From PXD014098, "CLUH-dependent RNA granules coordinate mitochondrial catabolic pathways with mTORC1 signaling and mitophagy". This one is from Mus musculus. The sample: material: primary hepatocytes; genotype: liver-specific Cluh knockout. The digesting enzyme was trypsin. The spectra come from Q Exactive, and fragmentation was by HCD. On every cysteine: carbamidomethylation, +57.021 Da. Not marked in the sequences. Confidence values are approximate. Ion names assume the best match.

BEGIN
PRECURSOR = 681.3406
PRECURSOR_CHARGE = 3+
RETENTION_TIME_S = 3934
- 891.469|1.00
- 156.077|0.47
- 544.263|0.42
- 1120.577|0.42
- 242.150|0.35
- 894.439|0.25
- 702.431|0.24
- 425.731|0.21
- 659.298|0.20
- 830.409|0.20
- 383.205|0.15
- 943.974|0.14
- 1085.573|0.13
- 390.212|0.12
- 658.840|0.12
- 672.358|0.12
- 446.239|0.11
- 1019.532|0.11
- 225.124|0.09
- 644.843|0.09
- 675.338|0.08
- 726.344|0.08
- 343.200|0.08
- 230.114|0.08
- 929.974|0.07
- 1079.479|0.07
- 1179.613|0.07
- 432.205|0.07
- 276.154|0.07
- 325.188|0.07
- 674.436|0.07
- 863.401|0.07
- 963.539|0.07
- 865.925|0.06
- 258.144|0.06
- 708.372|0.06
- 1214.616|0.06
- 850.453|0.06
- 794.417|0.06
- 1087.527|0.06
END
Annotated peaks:
y1 +H: 156.077
y4 +AGV: 383.205
y7 +VED: 726.344
y8 +H: 863.401
y8(2+): 432.205
y10 +SE: 1079.479
b7(2+): 390.212
b8 +A: 850.453
b8(2+): 425.731
b9 +I: 963.539
b11 +SE: 1179.613
b12(2+) +H: 658.840
b13(2+) +V: 708.372
b15(2+) +ED: 830.409
b16(2+) +A: 865.925
b17(2+) +G: 894.439
b18(2+) +V: 943.974
precursor-18(3+): 675.338
Ranking:
- EGRVISHAISEHVEDAGVH 0.99
Formula: C86H136N28O30; Calculated monoisotopic mass: 2040.9977 Da; Share of listed intensity explained: 37%; From protein: Carbamoyl-phosphate synthase [ammonia], mitochondrial (Cps1, Q8C196); Protein positions: 1184-1202; Taxon: Mus musculus; Neutral mass: 2041.000 Da; Residues the ladder does not order: E1-H7, S10-E11, E14-D15